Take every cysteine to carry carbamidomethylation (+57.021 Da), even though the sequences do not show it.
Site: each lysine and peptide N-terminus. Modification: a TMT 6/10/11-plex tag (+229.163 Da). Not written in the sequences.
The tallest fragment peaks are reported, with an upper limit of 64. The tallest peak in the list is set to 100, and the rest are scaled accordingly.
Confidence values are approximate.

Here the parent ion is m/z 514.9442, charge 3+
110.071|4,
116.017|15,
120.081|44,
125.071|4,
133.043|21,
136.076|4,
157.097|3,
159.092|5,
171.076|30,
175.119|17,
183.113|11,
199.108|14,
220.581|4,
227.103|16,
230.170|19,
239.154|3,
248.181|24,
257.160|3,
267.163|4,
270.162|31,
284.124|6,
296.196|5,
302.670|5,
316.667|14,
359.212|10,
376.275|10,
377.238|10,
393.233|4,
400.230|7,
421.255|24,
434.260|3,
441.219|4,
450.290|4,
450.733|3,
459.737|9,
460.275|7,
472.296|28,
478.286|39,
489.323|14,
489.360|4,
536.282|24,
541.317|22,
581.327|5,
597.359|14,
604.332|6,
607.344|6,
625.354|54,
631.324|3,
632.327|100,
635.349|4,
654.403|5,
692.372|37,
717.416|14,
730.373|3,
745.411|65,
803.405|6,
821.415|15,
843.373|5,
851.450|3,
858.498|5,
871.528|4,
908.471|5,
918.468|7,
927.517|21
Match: FTFPEGVDFVR
Probability: 99%
Formula: C71[13C]4H108N15[15N]O19; Share of listed intensity explained: 39%; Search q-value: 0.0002; Residues the ladder does not order: F9-V10
Matched peaks:
110.071|4 unassigned,
116.017|15 unassigned,
120.081|44 imm. F,
125.071|4 unassigned,
133.043|21 unassigned,
136.076|4 unassigned,
157.097|3 unassigned,
159.092|5 unassigned,
171.076|30 unassigned,
175.119|17 y1,
183.113|11 unassigned,
199.108|14 unassigned,
220.581|4 unassigned,
227.103|16 unassigned,
230.170|19 intact tag,
239.154|3 unassigned,
248.181|24 unassigned,
257.160|3 y2-NH3,
267.163|4 unassigned,
270.162|31 unassigned,
284.124|6 internal-PEG,
296.196|5 unassigned,
302.670|5 unassigned,
316.667|14 unassigned,
359.212|10 unassigned,
376.275|10 unassigned,
377.238|10 b1,
393.233|4 unassigned,
400.230|7 unassigned,
421.255|24 y3,
434.260|3 unassigned,
441.219|4 unassigned,
450.290|4 a2,
450.733|3 y8-H2O²⁺,
459.737|9 y8²⁺,
460.275|7 b2-H2O,
472.296|28 unassigned,
478.286|39 b2,
489.323|14 unassigned,
489.360|4 unassigned,
536.282|24 y4,
541.317|22 unassigned,
581.327|5 unassigned,
597.359|14 a3,
604.332|6 unassigned,
607.344|6 b3-H2O,
625.354|54 b3,
631.324|3 unassigned,
632.327|100 unassigned,
635.349|4 y5,
654.403|5 unassigned,
692.372|37 y6,
717.416|14 unassigned,
730.373|3 unassigned,
745.411|65 unassigned,
803.405|6 y7-H2O,
821.415|15 y7,
843.373|5 unassigned,
851.450|3 b5,
858.498|5 unassigned,
871.528|4 unassigned,
908.471|5 b6,
918.468|7 y8,
927.517|21 unassigned

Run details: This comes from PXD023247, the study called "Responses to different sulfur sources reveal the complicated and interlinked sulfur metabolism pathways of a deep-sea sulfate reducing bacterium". The sample was taken from Oceanidesulfovibrio marinus. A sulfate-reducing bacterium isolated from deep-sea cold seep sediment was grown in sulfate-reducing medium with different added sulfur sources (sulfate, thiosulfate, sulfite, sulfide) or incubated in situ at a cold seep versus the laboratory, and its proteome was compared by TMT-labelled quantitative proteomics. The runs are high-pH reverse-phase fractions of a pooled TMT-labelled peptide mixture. Experimental condition: run type: fraction series; strain: CS1; material: cells. Digested with trypsin. Instrument: Q Exactive Plus; fragmentation: HCD.